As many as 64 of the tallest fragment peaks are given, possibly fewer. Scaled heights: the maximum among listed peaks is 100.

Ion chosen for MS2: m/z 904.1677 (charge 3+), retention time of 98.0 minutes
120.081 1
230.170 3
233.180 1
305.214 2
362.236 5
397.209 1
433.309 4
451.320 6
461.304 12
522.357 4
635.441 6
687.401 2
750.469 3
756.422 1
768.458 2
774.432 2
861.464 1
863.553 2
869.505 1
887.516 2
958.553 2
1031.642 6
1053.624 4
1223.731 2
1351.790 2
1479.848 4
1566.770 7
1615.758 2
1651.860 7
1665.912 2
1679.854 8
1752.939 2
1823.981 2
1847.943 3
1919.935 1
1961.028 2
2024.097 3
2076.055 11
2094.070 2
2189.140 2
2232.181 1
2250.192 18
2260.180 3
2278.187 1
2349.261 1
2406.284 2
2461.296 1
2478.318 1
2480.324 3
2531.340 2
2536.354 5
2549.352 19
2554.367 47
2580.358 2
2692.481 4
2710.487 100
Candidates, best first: no peptide assigned
Neutral mass: 2709.481 Da

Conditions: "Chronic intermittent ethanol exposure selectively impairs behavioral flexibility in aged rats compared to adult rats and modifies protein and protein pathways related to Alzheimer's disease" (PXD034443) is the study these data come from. The analysed material came from Rattus norvegicus. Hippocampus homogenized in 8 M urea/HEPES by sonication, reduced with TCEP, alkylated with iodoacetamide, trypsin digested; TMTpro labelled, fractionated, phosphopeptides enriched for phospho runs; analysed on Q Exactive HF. Sample conditions: material: hippocampus; time: young adult (8 weeks old at start); tmt mix: ethanol gavage and water gavage rats; fraction: 2. Peptides were produced with trypsin as the protease. For these measurements the instrument was Q Exactive HF.